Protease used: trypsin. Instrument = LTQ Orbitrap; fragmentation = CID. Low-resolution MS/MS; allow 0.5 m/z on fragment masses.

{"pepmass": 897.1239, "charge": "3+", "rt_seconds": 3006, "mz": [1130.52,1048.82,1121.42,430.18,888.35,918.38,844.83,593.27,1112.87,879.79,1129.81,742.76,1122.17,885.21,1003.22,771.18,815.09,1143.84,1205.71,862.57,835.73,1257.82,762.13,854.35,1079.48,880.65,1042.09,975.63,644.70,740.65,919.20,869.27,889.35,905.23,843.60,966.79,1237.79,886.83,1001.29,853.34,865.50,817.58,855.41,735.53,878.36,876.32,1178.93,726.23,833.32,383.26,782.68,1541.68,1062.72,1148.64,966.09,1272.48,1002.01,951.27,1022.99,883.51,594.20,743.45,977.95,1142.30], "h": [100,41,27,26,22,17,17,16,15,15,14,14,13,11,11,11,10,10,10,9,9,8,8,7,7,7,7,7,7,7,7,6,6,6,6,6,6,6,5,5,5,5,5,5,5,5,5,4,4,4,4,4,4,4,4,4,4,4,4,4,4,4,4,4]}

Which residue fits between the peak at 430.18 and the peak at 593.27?
The spacing of 163.09 matches tyrosine (Y), whose residue mass is 163.06.

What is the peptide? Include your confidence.
ITTSEISRPGVELTGFFNFYPSAR
Chance of being right: 99%

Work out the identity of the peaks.
430.18 y4; 593.27 y5; 594.20 y5 13C; 742.76 b14++; 771.18 b15++; 844.83 b16++; 854.35 y7; 855.41 y7 13C; 888.35 b8; 889.35 b8 13C; 918.38 b17++; 975.63 b18++; 1001.29 y8; 1022.99 y18++; 1048.82 b19++; 1079.48 y19++; 1121.42 b20-H2O++; 1130.52 b20++; 1143.84 y20++; 1148.64 y9; 1205.71 y10; 1541.68 b15